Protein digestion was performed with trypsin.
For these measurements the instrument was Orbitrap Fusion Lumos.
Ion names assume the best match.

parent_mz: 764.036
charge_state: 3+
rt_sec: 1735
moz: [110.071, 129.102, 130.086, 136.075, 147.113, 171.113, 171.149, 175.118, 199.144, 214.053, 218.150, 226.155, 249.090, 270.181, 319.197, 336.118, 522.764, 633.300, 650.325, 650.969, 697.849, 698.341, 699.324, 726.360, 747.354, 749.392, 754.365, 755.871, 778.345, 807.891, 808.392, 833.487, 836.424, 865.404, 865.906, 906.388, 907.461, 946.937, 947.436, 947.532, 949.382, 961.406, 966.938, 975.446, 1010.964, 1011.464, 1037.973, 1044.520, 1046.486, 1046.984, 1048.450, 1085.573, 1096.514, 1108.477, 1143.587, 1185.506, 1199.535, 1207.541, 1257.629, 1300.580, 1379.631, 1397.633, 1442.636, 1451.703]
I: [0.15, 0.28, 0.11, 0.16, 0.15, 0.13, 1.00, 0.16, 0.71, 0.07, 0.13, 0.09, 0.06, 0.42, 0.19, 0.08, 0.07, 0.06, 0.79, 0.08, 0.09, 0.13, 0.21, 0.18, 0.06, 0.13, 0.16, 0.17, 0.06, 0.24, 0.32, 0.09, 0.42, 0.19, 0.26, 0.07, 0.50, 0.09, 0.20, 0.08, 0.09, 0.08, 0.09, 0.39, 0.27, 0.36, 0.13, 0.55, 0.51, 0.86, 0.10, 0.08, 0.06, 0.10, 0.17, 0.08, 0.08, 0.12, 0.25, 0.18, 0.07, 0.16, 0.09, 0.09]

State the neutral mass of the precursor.
2289.086 Da, from (m/z − 1.00728) × 3.

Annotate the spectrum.
171.15 (a2), 1046.98 (y19 2+ 13C), 650.33 (y5), 199.14 (b2), 1044.52 (y9), 1046.49 (y19 2+), 907.46 (y8), 836.42 (y7), 270.18 (b3), 975.45 (y17 2+), 1011.46 (y18 2+ 13C), 808.39 (y14 2+ 13C), 1010.96 (y18 2+), 865.91 (y15 2+ 13C), 1257.63 (y11), 807.89 (y14 2+), 865.40 (y15 2+), 726.36 (y13 2+), 1143.59 (y10), 136.08 (Y immonium), 175.12 (y1), 110.07 (H immonium), 171.11 (int(VA)), 1037.97 (y19-NH3 2+), 749.39 (y6), 697.85 (y12 2+), 946.94 (y16 2+), 1451.70 (y13), 966.94 (y17-NH3 2+), 336.12 (int(GYD)), 522.76 (y9 2+), 633.30 (y5-NH3)

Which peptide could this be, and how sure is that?
VVAAGYDYGHNVHASVPNTYR (near certain)

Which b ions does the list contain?
b2 and b3.

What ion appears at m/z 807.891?
m/z 807.891 represents y14 2+, namely the last 14 residues (YGHNVHASVPNTYR), charge 2+.

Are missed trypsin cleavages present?
It has none.

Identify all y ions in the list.
y1, y5, y6, y7, y8, y9, y10, y11, y12, y13, y14, y15, y16, y17, y18 and y19.